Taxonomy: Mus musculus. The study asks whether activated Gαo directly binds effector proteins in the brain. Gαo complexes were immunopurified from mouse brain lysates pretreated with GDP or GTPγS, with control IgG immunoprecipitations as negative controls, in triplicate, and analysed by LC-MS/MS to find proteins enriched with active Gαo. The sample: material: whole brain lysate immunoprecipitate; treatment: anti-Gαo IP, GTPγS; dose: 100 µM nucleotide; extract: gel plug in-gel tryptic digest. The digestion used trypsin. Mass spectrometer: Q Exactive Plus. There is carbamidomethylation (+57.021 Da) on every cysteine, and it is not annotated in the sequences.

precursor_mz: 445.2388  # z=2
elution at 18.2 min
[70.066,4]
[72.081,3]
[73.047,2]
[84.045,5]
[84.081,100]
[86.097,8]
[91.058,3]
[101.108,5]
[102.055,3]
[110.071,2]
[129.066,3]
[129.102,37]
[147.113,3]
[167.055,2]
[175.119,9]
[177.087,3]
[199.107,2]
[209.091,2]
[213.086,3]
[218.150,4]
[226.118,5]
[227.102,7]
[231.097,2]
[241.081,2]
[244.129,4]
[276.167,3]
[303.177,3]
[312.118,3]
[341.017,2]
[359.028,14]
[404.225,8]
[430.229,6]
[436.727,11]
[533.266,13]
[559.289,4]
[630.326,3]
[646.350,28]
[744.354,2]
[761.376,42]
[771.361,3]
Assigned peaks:
  84.05 Imm-E-H2O
  84.08 Imm-K-NH3
  86.10 Imm-L/I
  101.11 a1+
  102.06 Imm-E
  175.12 y1+
  226.12 b2-H2O+
  227.10 b2-NH3+
  244.13 b2+
  276.17 y2+
  404.23 y3+
  436.73 precursor-NH3++
  533.27 y4+
  646.35 y5+
  744.35 y6-NH3+
  761.38 y6+
Best hit: KDLEQTR
Estimated confidence: 99%
Other contenders: none found
Modifications: none; Calculated monoisotopic mass: 888.4665 Da; Explained intensity: 68%; Bond coverage: 6 of 6; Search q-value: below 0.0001; From protein: Unconventional myosin-Va (Myo5a, Q99104); Residues: 997-1003; Observed mass: 888.463 Da; Residues the ladder does not order: none